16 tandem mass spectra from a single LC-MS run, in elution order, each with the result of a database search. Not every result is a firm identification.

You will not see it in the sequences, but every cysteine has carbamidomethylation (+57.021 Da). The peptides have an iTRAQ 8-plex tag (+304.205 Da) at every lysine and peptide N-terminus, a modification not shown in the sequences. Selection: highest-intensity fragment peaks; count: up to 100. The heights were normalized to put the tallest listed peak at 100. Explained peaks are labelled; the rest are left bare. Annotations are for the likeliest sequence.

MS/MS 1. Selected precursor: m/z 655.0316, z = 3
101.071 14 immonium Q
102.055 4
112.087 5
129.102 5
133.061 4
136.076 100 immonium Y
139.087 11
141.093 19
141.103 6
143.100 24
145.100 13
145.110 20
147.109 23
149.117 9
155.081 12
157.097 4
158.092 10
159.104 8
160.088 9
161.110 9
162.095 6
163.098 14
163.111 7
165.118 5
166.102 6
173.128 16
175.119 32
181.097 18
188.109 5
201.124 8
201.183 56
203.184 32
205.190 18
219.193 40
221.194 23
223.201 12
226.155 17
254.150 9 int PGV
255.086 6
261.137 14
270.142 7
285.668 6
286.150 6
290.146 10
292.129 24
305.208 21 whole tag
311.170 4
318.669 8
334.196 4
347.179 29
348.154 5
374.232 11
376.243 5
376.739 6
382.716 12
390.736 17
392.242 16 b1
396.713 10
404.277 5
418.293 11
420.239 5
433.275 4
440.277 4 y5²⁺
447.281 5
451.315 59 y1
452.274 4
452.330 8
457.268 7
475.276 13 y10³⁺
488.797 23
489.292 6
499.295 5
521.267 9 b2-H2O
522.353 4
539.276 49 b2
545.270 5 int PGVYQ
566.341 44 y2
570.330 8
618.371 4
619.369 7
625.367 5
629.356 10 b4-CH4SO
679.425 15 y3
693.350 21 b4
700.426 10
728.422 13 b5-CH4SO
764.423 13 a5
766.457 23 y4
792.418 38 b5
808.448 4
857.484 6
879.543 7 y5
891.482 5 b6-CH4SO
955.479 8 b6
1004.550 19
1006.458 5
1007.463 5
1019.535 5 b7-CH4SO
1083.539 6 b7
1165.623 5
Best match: SM[Oxidation]PGVYQLSIDK as its M+1 isotope
Match confidence: 0.99

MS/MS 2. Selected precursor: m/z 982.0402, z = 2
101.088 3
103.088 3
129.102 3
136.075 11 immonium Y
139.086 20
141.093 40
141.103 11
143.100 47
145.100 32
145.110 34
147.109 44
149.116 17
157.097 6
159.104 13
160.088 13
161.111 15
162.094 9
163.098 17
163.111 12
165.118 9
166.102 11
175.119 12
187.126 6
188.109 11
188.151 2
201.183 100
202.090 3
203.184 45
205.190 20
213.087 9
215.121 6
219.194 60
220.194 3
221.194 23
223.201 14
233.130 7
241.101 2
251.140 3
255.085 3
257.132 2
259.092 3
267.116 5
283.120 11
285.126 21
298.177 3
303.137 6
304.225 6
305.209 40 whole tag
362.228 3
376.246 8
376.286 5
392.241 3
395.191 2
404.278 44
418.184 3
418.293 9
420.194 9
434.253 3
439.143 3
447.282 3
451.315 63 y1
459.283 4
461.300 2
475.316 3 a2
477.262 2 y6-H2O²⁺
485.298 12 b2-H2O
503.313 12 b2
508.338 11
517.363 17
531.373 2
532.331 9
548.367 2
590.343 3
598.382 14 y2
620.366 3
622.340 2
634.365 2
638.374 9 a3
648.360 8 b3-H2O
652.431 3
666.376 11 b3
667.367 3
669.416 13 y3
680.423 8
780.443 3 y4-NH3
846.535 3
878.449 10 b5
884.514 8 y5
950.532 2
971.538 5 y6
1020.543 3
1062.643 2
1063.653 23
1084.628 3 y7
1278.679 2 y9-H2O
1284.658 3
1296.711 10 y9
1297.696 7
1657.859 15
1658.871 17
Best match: PTYPDISSQAFK as its M+1 isotope
Match confidence: 0.99

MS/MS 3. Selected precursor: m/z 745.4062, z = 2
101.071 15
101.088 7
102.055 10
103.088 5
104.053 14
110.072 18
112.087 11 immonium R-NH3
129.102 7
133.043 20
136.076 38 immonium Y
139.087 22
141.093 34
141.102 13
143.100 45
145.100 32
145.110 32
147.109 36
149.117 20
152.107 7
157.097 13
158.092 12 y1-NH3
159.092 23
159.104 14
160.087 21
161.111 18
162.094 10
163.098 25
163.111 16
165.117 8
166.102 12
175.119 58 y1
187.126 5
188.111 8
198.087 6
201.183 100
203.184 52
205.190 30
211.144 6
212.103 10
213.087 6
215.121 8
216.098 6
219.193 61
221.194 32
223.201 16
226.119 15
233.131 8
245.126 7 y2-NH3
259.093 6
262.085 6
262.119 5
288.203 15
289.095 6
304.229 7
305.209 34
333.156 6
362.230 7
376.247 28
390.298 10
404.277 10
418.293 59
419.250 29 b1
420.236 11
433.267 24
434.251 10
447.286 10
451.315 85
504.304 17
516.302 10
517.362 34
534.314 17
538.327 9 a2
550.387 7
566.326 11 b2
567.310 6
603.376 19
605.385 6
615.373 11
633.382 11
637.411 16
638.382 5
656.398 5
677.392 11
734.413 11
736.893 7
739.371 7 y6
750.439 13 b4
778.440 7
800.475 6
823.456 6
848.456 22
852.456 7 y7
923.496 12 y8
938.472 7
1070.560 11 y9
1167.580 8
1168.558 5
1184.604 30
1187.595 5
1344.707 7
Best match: NFALYNSLSR as its M+1 isotope
Match confidence: 0.70

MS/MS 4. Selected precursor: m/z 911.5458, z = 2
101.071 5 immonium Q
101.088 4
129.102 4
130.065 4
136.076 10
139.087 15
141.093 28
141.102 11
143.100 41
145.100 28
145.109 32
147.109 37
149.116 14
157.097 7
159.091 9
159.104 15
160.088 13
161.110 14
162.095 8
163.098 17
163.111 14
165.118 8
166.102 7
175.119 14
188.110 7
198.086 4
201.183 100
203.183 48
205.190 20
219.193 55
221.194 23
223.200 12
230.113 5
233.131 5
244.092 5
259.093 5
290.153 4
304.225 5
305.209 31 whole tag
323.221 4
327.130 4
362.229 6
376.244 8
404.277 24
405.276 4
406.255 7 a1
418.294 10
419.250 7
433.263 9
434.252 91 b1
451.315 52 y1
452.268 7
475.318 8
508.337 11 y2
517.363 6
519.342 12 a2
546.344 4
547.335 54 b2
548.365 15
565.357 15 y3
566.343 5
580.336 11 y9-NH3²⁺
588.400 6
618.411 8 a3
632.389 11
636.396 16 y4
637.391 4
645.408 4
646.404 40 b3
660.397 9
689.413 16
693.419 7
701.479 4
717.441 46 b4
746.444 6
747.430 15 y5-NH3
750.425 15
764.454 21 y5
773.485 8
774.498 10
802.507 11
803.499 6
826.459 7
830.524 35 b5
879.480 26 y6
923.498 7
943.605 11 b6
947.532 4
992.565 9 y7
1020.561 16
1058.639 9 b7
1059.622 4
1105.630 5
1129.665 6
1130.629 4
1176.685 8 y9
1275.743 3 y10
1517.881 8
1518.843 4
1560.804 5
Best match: EIVALIN[Deamidated]QAGGK
Match confidence: 0.99

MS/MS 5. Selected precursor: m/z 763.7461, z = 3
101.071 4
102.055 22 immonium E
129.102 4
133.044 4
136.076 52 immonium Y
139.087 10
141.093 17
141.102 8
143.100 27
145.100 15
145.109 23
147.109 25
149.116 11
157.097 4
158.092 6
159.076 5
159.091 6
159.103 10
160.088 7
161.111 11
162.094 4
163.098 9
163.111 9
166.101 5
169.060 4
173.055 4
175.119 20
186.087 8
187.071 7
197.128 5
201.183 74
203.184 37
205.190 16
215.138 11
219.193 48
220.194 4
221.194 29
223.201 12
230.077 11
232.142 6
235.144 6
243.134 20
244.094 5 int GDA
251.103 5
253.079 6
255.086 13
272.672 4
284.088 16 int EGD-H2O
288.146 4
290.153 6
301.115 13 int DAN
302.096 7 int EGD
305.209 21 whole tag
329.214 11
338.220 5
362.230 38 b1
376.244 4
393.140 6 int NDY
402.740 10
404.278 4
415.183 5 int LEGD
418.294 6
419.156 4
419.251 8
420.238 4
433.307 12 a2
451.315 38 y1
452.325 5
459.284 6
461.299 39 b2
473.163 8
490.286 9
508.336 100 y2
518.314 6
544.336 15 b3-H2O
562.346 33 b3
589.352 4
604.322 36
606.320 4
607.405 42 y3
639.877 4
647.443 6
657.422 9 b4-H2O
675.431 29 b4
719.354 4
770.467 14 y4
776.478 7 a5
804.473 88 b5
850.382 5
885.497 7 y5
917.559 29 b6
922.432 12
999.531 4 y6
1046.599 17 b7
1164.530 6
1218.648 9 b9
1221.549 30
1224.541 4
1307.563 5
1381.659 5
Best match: GVTLELEGDANDYVGK as its M+1 isotope
Match confidence: 0.99

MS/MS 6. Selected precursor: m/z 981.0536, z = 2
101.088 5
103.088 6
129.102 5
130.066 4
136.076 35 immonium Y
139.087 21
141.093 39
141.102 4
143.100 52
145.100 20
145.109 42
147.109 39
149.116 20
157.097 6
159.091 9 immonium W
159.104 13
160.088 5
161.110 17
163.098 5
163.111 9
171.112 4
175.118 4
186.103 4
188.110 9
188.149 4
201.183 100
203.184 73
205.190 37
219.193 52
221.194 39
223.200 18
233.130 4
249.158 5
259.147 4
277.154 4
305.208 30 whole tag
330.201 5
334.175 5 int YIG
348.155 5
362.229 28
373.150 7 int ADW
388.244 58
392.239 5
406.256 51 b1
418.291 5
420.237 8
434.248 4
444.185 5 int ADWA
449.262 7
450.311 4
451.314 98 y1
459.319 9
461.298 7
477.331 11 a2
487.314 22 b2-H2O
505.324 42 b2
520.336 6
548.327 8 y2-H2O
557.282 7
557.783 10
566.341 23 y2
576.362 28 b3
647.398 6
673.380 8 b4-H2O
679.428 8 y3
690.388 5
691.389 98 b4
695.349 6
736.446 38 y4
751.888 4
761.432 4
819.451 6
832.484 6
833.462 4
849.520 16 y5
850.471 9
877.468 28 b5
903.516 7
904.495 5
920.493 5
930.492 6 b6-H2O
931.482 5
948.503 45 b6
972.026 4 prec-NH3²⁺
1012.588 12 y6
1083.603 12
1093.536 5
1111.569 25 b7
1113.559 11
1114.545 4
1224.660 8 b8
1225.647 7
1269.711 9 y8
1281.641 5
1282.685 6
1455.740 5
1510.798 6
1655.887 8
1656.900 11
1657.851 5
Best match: TVADWAYIGIDK as its M+1 isotope
Match confidence: 0.99

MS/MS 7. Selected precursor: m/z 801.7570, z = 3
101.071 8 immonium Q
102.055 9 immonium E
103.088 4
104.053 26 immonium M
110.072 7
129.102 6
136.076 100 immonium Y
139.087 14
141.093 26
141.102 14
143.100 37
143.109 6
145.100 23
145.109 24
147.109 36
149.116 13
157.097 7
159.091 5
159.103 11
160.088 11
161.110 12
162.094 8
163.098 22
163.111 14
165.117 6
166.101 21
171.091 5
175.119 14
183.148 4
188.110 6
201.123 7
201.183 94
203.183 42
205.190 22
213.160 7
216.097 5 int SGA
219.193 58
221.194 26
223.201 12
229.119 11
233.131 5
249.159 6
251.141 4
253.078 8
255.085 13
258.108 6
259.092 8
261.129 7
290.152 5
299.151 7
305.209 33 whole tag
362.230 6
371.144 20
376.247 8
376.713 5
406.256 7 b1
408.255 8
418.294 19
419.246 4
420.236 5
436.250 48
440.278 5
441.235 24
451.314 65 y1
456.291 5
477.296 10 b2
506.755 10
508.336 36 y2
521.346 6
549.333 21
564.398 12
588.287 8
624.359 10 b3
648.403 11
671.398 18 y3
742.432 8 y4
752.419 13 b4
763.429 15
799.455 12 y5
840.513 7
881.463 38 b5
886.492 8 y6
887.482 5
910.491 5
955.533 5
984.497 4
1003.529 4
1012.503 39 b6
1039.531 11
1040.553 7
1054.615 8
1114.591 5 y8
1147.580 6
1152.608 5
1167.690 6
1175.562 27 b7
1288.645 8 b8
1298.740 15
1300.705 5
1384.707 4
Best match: TAFQEMYIVESGAYGK as its M+1 isotope
Match confidence: 0.99

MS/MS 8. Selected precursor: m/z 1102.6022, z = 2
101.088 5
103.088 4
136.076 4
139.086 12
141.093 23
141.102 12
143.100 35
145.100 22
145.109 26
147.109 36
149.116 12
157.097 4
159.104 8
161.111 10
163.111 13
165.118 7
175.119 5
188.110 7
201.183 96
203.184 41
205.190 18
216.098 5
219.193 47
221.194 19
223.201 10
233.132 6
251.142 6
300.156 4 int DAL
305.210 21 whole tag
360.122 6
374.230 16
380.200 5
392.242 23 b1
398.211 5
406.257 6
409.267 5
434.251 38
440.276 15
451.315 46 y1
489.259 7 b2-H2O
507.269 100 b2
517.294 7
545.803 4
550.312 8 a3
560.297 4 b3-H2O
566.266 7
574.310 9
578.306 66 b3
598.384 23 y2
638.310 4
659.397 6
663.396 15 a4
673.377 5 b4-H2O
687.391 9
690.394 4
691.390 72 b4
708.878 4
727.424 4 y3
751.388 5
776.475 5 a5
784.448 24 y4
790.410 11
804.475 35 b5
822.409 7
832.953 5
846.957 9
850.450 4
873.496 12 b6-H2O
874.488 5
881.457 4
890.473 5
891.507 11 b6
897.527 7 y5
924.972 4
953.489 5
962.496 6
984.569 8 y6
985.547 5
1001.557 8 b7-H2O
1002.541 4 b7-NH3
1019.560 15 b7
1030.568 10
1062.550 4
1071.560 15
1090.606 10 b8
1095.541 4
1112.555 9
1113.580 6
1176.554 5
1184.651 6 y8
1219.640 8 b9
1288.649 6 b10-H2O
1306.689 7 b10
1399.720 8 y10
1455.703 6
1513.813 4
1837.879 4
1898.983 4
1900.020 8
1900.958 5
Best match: SDALLSQAESIGEFK as its M+1 isotope
Match confidence: 0.99

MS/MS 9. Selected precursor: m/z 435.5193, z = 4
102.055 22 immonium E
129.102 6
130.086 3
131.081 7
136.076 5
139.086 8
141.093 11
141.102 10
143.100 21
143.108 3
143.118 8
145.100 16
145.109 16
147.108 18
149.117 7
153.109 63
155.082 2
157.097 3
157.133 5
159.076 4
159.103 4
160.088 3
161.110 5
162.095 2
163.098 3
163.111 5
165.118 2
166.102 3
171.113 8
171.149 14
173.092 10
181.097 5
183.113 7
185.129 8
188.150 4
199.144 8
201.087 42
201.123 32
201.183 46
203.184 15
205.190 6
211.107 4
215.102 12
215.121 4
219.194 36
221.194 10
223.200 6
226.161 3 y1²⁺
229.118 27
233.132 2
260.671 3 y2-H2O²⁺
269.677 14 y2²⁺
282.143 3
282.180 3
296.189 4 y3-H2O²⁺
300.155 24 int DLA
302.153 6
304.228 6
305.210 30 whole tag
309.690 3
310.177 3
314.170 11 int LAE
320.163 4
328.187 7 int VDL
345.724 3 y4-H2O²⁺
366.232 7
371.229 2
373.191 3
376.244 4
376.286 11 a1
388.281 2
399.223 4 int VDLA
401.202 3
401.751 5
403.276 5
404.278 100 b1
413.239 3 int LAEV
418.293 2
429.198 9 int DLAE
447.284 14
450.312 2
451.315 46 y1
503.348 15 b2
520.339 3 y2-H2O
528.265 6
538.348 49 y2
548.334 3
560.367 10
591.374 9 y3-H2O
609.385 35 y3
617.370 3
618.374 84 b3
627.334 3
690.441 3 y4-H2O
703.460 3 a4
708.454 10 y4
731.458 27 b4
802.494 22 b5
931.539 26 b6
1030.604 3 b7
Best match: VVDLAEVVASK as its M+1 isotope
Match confidence: 0.99

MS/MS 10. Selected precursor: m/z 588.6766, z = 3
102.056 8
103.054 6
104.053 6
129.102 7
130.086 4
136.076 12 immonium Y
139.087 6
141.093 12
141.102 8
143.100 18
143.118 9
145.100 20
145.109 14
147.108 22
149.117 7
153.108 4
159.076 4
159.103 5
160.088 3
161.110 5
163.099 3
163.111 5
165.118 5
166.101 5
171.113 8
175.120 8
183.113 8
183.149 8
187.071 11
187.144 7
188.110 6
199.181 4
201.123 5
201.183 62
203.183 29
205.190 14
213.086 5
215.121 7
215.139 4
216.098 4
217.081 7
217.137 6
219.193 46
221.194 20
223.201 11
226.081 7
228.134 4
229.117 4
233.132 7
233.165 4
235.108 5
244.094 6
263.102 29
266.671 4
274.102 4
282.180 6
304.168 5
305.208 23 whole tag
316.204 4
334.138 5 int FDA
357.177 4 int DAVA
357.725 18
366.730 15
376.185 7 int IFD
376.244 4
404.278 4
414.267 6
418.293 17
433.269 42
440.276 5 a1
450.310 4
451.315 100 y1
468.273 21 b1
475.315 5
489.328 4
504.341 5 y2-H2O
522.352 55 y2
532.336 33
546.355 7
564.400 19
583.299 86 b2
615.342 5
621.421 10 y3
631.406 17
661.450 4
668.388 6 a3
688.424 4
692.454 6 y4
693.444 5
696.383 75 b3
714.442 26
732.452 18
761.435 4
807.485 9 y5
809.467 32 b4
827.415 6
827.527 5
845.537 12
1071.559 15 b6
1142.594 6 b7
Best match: YDIIFDAVAK as its M+1 isotope
Match confidence: 0.99

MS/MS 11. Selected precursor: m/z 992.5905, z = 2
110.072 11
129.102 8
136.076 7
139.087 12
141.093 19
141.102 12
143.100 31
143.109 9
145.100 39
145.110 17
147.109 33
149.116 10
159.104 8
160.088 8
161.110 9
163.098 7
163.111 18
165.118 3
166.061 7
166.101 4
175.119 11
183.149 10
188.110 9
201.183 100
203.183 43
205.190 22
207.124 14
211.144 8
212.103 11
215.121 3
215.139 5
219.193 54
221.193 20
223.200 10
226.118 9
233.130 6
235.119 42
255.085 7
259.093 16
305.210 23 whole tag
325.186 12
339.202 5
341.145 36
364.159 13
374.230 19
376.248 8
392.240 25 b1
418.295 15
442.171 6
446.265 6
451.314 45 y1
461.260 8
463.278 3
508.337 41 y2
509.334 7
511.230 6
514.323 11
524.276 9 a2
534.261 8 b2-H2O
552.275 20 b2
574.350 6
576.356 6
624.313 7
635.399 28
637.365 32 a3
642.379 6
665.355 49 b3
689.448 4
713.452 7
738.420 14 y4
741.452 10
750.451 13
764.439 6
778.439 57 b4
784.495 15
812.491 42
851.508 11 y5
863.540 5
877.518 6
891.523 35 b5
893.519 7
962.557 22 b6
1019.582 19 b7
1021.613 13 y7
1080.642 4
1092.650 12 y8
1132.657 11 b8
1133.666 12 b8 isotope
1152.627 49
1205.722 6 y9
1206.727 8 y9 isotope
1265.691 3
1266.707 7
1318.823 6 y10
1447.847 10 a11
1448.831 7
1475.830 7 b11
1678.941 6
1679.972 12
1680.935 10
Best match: SCLLLAGLLTEGK as its M+1 isotope
Match confidence: 0.99

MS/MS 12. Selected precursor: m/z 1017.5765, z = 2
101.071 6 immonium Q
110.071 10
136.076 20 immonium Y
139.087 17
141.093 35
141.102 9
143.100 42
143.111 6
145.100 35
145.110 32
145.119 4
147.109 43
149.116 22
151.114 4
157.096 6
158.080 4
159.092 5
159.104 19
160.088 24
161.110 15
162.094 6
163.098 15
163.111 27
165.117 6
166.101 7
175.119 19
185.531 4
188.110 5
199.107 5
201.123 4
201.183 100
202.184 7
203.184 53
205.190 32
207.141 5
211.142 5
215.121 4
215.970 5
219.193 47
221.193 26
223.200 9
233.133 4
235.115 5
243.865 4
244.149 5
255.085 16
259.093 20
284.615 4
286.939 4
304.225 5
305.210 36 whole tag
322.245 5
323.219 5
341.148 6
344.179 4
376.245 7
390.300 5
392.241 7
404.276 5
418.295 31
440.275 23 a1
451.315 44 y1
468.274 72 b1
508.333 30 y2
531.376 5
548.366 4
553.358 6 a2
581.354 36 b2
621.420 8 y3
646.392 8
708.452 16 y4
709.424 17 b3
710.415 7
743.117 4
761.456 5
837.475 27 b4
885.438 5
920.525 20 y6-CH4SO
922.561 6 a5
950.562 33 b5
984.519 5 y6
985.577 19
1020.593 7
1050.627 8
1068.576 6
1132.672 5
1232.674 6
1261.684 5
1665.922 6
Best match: YLQQLVM[Oxidation]ESLGK as its M+1 isotope
Match confidence: 0.99

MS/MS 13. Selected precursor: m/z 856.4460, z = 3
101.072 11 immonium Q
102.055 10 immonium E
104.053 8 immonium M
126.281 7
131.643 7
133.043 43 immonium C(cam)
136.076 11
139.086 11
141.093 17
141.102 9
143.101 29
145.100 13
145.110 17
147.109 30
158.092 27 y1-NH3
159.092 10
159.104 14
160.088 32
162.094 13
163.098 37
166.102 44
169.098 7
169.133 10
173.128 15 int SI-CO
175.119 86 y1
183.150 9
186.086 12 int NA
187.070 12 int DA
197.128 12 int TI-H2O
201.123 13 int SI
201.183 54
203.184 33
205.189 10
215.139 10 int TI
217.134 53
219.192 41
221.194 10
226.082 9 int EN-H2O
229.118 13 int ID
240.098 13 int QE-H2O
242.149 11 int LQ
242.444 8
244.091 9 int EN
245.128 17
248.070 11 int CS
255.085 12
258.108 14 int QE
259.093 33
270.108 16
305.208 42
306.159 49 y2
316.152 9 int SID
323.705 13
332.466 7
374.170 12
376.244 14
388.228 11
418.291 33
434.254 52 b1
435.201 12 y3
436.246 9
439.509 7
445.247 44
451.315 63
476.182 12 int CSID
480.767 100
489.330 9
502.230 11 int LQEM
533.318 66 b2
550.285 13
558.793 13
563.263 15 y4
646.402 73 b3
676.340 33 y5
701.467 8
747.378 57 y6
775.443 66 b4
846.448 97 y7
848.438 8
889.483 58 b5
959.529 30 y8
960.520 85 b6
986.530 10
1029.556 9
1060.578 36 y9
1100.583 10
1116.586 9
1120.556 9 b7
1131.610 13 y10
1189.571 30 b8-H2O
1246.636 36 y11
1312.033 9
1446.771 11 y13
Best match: EVLENACSIDATIVALQEMR as its M+1 isotope
Match confidence: 0.99

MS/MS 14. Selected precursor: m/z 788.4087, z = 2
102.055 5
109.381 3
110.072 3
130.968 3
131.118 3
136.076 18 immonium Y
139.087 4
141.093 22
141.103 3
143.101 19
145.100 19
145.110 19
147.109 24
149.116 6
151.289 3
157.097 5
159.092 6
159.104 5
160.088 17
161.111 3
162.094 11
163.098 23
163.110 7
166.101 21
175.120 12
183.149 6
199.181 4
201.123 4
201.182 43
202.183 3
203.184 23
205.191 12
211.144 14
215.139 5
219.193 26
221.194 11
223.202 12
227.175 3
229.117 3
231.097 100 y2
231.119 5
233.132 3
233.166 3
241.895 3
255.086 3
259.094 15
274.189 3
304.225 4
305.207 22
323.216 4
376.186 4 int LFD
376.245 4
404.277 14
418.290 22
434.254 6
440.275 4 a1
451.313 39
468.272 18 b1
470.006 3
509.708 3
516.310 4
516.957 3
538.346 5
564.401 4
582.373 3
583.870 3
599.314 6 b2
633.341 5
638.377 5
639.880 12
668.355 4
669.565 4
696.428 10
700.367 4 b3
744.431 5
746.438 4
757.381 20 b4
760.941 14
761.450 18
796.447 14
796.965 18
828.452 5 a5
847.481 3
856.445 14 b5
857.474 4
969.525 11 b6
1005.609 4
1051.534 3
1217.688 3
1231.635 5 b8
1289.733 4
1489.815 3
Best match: YMTGVLFDLPD as its M+1 isotope
Match confidence: 0.99

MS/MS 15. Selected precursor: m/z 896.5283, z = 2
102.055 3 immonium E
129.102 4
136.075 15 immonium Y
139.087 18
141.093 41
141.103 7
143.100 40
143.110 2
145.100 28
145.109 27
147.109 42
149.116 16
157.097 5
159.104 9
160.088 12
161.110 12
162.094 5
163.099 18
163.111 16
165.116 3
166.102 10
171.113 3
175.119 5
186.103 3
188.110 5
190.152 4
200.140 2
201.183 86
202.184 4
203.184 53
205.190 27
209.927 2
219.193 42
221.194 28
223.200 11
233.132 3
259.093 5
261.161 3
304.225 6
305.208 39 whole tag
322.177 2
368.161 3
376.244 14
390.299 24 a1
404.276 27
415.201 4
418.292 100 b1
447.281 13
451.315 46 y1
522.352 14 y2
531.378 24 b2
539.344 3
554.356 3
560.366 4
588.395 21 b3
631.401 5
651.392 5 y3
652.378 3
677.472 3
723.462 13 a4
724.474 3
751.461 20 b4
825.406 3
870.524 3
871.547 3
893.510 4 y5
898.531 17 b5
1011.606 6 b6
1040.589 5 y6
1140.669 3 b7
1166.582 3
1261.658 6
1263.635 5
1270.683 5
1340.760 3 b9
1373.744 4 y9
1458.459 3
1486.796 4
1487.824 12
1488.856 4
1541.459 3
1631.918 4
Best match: ILGYFIEEAK as its M+1 isotope
Match confidence: 0.99

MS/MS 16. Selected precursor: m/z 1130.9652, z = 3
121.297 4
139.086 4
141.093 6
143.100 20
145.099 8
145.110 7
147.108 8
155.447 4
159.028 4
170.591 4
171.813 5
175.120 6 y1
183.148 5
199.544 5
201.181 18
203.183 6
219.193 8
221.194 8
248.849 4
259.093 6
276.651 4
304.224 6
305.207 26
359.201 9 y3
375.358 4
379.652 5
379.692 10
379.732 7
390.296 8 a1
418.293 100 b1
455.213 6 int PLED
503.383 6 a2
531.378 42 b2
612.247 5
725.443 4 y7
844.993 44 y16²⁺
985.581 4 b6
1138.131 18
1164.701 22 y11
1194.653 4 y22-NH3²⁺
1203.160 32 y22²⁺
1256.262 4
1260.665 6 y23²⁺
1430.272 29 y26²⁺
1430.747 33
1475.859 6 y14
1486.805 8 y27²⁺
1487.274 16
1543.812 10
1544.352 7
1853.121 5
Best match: ILPLEDMPYLPDGRPVDIVLNPLGVPSR as its M+1 isotope
Match confidence: 0.90

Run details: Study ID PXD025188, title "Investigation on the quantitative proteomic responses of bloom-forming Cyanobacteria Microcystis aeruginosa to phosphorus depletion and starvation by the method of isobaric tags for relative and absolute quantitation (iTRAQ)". The sample was taken from Microcystis aeruginosa. Conditions of this sample: strain: FACHB-905; material: cells; medium: BG-11 with varied phosphorus; time: 7 days; mixed conditions: phosphorus 5.4 mg/L (2 replicates), 0.054 mg/L (3 replicates), 0 mg/L (3 replicates); fraction: SCX fraction 5. The enzyme used for digestion was trypsin. Which instrument and fragmentation? Q Exactive HF and HCD.